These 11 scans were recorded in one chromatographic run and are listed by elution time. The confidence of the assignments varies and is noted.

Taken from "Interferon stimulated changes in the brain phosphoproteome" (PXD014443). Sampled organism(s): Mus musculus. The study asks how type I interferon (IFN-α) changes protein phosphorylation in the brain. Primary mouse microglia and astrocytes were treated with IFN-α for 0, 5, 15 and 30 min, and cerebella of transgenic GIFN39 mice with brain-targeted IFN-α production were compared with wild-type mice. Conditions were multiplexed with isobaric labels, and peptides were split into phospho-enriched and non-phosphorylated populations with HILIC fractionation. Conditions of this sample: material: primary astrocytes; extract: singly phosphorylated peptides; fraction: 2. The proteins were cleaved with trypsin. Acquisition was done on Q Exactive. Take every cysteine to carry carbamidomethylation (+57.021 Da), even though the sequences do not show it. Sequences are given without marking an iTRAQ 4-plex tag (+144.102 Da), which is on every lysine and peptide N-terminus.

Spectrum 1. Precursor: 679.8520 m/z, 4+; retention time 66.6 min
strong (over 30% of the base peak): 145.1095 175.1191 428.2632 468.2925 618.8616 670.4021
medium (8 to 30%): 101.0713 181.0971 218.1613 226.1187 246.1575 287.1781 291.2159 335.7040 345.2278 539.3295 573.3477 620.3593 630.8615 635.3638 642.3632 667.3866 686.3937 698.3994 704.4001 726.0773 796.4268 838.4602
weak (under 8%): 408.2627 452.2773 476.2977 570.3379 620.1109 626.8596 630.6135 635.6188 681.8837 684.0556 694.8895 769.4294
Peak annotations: y5 (670.4021), intact tag (145.1095), y4 (573.3477), y5++ (335.7040), y1 (291.2159), y4++ (287.1781), imm Q (101.0713), y3 (476.2977), b7++ (452.2773)
Shortlist:
1) KSLAASGAQQPDS(+79.97)PGGPQPPGQK isolated at M+1 (0.35)
2) none of these (0.65)
Observed mass: 2715.379 Da (M+1 peak)

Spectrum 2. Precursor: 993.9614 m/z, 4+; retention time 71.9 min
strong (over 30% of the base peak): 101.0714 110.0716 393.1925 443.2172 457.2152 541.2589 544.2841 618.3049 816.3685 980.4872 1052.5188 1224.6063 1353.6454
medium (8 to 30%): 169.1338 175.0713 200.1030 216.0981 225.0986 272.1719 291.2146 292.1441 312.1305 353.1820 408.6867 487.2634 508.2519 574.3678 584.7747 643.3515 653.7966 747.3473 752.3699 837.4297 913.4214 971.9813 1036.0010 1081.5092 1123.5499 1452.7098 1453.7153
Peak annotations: b6-H3PO4 (816.3685), imm H (110.0716), y5 (544.2841), y19++ (980.4872), y13 (1353.6454), b4 (618.3049), b2 (393.1925), imm Q (101.0714), y10 (1052.5188), y12 (1224.6063), y20-NH3++ (1036.0010), y2 (272.1719), y6 (643.3515), y14 isotope (1453.7153), y11 (1123.5499), internal SQ (216.0981), y8 (837.4297), y14 (1452.7098), b9-H3PO4 (1081.5092), b7-H3PO4 (913.4214), internal QA (200.1030), internal SH (225.0986), internal PVSSH (508.2519), internal SSH (312.1305), b5 (747.3473), b1 (292.1441), y19-NH3++ (971.9813), internal SS (175.0713), internal PPAS (353.1820), y4 (487.2634)
Shortlist:
1) M(+15.99)TPQES(+79.97)PPASSSSSQAAQPVSSHVETASQGHVGSQPR isolated at M+1 (0.95)
Explained intensity: 74%; Taxon: Mus musculus; Observed mass: 3971.816 Da (M+1 peak)

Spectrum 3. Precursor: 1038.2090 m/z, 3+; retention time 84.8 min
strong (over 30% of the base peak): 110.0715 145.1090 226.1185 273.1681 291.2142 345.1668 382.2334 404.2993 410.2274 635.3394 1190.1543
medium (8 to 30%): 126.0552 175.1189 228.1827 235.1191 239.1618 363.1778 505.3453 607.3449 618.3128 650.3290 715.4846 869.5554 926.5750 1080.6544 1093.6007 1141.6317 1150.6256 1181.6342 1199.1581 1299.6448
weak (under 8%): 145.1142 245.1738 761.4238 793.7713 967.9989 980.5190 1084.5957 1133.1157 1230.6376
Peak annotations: b2 (410.2274), b1 (273.1681), y1 (291.2142), b4 (635.3394), intact tag (145.1090), y22-H3PO4++ (1190.1543), internal PQ (226.1185), a2 (382.2334), y2 (404.2993), imm H (110.0715), y10 (1080.6544), internal HP (235.1191), y21-H3PO4++ (1141.6317), y3 (505.3453), y5 (715.4846), y7 (869.5554), internal HPQ (363.1778), y8 (926.5750), b4-NH3 (618.3128), a4 (607.3449), a1 (245.1738)
Shortlist:
1) QHPQPPPAQNQNQVRS(+79.97)PGGPGPLTLK isolated at M+1 (0.80)
2) none of these (0.20)
Observed mass: 3111.605 Da (M+1 peak)

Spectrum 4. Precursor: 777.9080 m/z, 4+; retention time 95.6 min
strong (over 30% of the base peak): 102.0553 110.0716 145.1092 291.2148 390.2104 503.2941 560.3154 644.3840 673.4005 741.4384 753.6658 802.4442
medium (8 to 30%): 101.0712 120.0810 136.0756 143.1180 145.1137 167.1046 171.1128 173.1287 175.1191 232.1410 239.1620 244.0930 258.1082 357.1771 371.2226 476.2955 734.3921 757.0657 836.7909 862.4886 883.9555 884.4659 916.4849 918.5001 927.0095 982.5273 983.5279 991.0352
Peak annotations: b5 (560.3154), y6 (741.4384), b3 (390.2104), y1 (291.2148), intact tag (145.1092), y5 (644.3840), b6 (673.4005), b4 (503.2941), imm E (102.0553), b7 (802.4442), b8 (916.4849), b1 (232.1410), y3 (476.2955), y15-H3PO4++ (991.0352), imm Q (101.0712), internal IG-CO (143.1180), y6++ (371.2226), internal IG (171.1128), y13-H3PO4++ (862.4886), y14-H3PO4++ (927.0095), internal QE (258.1082), internal IEN (357.1771), internal EN (244.0930)
Shortlist:
1) SSAIGIENIQEVQEKRES(+79.97)PPAGQK isolated at M+1 (0.98)
Explained intensity: 73%; Taxon: Mus musculus; Observed mass: 3107.603 Da (M+1 peak)

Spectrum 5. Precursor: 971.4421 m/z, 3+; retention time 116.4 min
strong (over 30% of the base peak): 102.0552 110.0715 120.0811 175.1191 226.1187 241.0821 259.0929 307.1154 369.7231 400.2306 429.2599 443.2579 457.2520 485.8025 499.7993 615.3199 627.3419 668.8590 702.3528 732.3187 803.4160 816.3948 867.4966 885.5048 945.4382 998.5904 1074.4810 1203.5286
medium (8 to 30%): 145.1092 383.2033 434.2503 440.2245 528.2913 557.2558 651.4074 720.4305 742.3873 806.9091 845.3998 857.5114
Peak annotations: y6 (803.4160), y1 (175.1191), b5 (732.3187), imm E (102.0552), imm F (120.0811), b6 (845.3998), intact tag (145.1092)
Shortlist:
1) EAEEELAAS(+79.97)GGQSPTGEQIPQFQQR isolated at M+1 (0.35)
2) EAEEELAASGGQS(+79.97)PTGEQIPQFQQR isolated at M+1 (0.10)
3) EAEEELAAS(+79.97)GGQ(+0.98)SPTGEQIPQFQQR (0.05)
4) none of these (0.50)
Observed mass: 2911.304 Da (M+1 peak)

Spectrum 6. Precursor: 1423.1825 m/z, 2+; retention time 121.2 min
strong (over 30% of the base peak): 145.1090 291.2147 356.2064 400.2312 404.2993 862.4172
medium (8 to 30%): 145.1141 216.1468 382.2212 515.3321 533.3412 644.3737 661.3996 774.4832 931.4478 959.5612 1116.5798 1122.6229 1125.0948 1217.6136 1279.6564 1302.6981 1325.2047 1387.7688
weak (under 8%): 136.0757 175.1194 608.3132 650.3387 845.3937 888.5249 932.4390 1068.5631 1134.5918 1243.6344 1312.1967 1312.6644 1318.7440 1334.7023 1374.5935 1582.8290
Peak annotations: y1 (291.2147), b3-H3PO4 (400.2312), y2 (404.2993), intact tag (145.1090), y3 (533.3412), y19-H3PO4++ (1125.0948), y3-H2O (515.3321), y5 (774.4832), y4-NH3 (644.3737), y4 (661.3996), b1 (216.1468), y8 (1122.6229), y11-H3PO4 (1387.7688), y7 (959.5612), imm Y (136.0757), y6 (888.5249), y10 (1318.7440), internal PPNQGR (650.3387)
Shortlist:
1) ATT(+79.97)PPNQGRPDS(+79.97)PVYANLQELK isolated at M+1 (0.95)
Explained intensity: 64%; Taxon: Mus musculus; Observed mass: 2844.350 Da (M+1 peak)

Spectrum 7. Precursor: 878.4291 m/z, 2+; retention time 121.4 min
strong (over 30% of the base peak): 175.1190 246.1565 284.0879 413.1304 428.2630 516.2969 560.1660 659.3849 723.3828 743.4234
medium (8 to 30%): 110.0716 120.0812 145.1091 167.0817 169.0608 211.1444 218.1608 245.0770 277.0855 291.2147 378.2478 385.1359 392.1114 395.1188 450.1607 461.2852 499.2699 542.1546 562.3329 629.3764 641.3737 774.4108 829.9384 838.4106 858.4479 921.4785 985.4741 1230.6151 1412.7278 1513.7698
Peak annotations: y6 (743.4234), b3-H2O (428.2630), y1 (175.1190), b1 (246.1565), y4 (516.2969), a1 (218.1608), y4-NH3 (499.2699), intact tag (145.1091), y7 (858.4479), y5 (629.3764), y13-H3PO4 (1412.7278)
Shortlist:
1) TISPS(+79.97)TSN(+0.98)NIPLMR (0.75)
2) none of these (0.25)
Observed mass: 1754.844 Da

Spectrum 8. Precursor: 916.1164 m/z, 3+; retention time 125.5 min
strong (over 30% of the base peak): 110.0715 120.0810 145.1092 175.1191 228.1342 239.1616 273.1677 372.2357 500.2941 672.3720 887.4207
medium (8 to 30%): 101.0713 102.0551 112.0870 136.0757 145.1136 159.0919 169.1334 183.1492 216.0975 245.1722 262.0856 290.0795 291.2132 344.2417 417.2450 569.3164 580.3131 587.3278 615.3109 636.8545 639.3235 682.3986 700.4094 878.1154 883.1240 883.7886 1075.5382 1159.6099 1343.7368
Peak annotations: y1 (175.1191), b1 (273.1677), y11-H3PO4++ (672.3720), intact tag (145.1092), y8-H3PO4 (887.4207), internal VQ (228.1342), b3 (500.2941), b2 (372.2357), b4 (587.3278), imm R-NH3 (112.0870), y9-H3PO4 (1159.6099), imm E (102.0551), b4-H2O (569.3164), b5 (700.4094), a1 (245.1722), b5-H2O (682.3986), y5-H3PO4 (615.3109), p-H3PO4+++ (883.1240), y9-H3PO4++ (580.3131), y3 (417.2450), imm Q (101.0713), y11-H3PO4 (1343.7368), internal QS (216.0975), internal TC (262.0856), a2 (344.2417), y10-H3PO4++ (636.8545), internal CE (290.0795)
Shortlist:
1) QVQSLTCEVDALKGTNES(+79.97)LER isolated at M+1 (0.85)
2) QVQSLTCEVDALKGT(+79.97)NESLER isolated at M+1 (0.10)
Explained intensity: 76%; Taxon: Mus musculus; Observed mass: 2745.327 Da (M+1 peak)

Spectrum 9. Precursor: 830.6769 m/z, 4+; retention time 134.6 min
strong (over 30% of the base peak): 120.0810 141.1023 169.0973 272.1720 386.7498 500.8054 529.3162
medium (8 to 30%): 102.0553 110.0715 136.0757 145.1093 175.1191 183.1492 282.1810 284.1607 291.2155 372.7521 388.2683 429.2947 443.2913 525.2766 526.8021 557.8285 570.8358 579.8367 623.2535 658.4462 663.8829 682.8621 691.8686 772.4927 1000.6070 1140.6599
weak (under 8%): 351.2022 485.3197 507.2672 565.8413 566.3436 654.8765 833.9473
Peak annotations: y2 (272.1720), internal PA (169.0973), b7++ (500.8054), b5++ (386.7498), b8++ (529.3162), imm F (120.0810), internal PA-CO (141.1023), b9-H2O++ (570.8358), y1 (175.1191), intact tag (145.1093), b5 (772.4927), b9++ (579.8367), y5-H3PO4 (525.2766), b7 (1000.6070), b6++ (443.2913), internal PAL (282.1810), b9-H2O (1140.6599), b11++ (663.8829), y5 (623.2535), b4 (658.4462), y9-H3PO4++ (526.8021), b11-H2O++ (654.8765)
Shortlist:
1) AKGLNLDGTPALSTLGGFS(+79.97)PASKPSS(+79.97)PR isolated at M+1 (0.40)
2) AKGLNLDGT(+79.97)PALSTLGGFSPASKPSS(+79.97)PR isolated at M+1 (0.25)
3) AKGLNLDGTPALS(+79.97)TLGGFSPASKPSS(+79.97)PR isolated at M+1 (0.10)
4) AKGLNLDGTPALST(+79.97)LGGFSPASKPSS(+79.97)PR isolated at M+1 (0.05)
5) none of these (0.20)
Observed mass: 3318.678 Da (M+1 peak)

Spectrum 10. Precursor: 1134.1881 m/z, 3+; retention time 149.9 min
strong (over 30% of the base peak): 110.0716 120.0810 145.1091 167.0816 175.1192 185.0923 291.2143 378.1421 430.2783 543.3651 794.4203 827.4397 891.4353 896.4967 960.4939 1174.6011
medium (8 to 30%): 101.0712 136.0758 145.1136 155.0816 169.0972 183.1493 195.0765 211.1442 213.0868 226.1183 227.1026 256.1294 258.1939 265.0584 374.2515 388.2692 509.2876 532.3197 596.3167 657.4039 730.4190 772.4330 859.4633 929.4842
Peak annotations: y1 (291.2143), intact tag (145.1091), b3 (430.2783), b4 (543.3651), y8-H3PO4 (960.4939), y6 (794.4203), b10 (1174.6011), b6 (772.4330), y4-CH4SO (532.3197), b5 (657.4039), y4 (596.3167), y2-CH4SO (374.2515), b1 (258.1939), b7 (859.4633), y6-CH4SO (730.4190), y3 (509.2876)
Shortlist:
1) LTALNDSSLDLSMDSDNSMSVPS(+79.97)PTSAM(+15.99)K isolated at M+2 (0.80)
2) LTALNDSSLDLSMDSDN(+0.98)SMSVPS(+79.97)PTSAM(+15.99)K isolated at M+1 (0.05)
3) none of these (0.15)
Taxon: Mus musculus; Observed mass: 3399.542 Da (M+2 peak)

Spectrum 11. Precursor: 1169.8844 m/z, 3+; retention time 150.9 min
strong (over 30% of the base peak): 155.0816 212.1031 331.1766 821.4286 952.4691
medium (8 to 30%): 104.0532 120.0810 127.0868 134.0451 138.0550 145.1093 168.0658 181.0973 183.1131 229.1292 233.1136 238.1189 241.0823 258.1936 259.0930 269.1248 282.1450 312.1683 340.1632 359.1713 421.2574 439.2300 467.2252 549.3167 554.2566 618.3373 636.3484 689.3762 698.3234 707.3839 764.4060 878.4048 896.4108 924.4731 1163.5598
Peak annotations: b7 (821.4286), internal PGG (212.1031), b8 (952.4691), internal PG (155.0816), b3 (549.3167), internal PGGGA (340.1632), b5-H2O (689.3762), b4 (636.3484), y2 (233.1136), internal PGGG (269.1248), internal EE (259.0930), a8 (924.4731), internal PPSGGA (467.2252), b6 (764.4060), internal PGGF (359.1713), y1 (134.0451), imm F (120.0810), b4-H2O (618.3373), b2 (421.2574), intact tag (145.1093), b5 (707.3839), b11 (1163.5598), internal EE-H2O (241.0823), imm M (104.0532), internal PPS (282.1450), b1 (258.1936), internal PG-CO (127.0868)
Shortlist:
1) LYQSAGGMPGGM(+15.99)PGGFPGGGAPPSGGASSGPTIEEVD isolated at M+1 (0.90)
Explained intensity: 77%; Taxon: Mus musculus; Observed mass: 3506.631 Da (M+1 peak)